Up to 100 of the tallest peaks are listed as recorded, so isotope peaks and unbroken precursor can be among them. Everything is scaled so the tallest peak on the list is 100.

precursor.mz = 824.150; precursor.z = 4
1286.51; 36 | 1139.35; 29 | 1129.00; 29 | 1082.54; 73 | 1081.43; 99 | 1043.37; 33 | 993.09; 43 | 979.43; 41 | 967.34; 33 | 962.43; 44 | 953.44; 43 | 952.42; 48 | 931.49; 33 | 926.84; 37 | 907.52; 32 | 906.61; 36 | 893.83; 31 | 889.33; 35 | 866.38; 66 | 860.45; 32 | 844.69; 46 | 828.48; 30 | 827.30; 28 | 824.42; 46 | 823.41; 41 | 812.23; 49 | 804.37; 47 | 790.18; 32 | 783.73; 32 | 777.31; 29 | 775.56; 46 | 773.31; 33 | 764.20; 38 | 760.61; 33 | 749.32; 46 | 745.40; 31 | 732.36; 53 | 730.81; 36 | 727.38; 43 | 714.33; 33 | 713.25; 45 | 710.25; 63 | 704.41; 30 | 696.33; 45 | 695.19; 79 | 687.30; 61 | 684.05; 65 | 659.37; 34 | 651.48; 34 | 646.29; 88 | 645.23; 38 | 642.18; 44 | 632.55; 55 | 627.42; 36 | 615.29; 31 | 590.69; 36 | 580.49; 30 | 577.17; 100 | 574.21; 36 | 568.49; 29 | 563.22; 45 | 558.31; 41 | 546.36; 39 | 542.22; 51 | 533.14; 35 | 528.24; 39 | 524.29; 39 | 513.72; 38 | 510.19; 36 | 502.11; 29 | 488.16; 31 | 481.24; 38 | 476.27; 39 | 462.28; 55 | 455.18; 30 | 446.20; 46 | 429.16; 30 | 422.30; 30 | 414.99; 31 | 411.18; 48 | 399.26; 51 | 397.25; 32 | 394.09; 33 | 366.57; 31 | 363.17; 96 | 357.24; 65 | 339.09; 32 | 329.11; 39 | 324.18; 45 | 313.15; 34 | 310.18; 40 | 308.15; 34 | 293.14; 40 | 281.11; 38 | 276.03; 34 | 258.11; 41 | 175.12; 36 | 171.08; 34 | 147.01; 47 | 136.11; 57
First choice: ATTTMATAIYAGAEAVQVFSDIEELM[+15.9949]TVSEK
How sure: very likely, 90%
Competing matches: none
Modified residues: oxidation on M26
Intensity explained: 20%
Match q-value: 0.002
Precursor neutral mass: 3292.571 Da
Peak assignments:
mz,ion
136.11,imm Y
147.01,y1
276.03,y2
363.17,y3
462.28,y4
563.22,y5
577.17,b6
710.25,y6
713.25,b15²⁺
749.32,b8
952.42,y8
993.09,b20²⁺
1081.43,y9
1082.54,y9 iso1

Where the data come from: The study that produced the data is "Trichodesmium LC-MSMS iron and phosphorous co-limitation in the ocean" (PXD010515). Taxon: Trichodesmium erythraeum IMS101. Sample details: strain: IMS101. The peptides result from digestion with trypsin. The data come from Orbitrap Fusion. Fragments were measured at unit resolution, so match them within 0.5 m/z.